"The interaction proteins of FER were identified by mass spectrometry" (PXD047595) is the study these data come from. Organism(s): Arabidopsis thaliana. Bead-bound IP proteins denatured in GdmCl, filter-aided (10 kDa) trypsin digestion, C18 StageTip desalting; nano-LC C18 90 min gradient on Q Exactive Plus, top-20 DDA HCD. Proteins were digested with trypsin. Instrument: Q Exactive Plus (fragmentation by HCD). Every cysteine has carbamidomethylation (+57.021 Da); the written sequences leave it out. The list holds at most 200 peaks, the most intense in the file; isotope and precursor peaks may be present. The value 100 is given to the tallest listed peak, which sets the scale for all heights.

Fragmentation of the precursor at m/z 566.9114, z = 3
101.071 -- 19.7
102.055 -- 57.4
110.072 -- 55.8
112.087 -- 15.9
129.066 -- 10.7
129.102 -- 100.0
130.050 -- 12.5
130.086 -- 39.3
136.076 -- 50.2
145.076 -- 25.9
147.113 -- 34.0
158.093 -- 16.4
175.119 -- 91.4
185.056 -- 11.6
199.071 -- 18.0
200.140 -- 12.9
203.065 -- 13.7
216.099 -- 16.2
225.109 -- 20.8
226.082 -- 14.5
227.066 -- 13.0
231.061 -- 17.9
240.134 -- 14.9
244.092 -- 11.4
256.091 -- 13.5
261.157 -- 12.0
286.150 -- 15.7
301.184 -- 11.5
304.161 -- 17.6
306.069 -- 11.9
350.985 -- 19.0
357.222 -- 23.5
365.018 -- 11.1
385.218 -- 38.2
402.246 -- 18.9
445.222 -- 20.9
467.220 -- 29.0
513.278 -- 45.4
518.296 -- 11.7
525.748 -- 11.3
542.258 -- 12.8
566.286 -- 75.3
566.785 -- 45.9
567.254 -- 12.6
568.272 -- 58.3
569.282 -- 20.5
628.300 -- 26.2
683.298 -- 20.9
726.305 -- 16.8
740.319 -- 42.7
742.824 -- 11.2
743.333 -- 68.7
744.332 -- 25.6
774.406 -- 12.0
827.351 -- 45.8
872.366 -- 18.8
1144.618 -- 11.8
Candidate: REVQDDESGDTYER
Confidence: 99%
Mods: none | Elemental formula: C67H103N21O31
Fragment annotation:
y1	175.119
b6	743.333
Imm-E	102.055
Imm-Y	136.076
y7	827.351
b4	513.278
y6	740.319
b3	385.218
y3	467.220
b5	628.300
b6 13C	744.332
a3	357.222
y5	683.298
y3-H2O++	225.109
Imm-Q	101.071
b7	872.366
int(DD)	231.061
y2	304.161
b6-NH3	726.305
y1-NH3	158.093
int(QD-CO)	216.099
Imm-R-NH3	112.087
b2	286.150
int(DD-CO)	203.065
int(QD)	244.092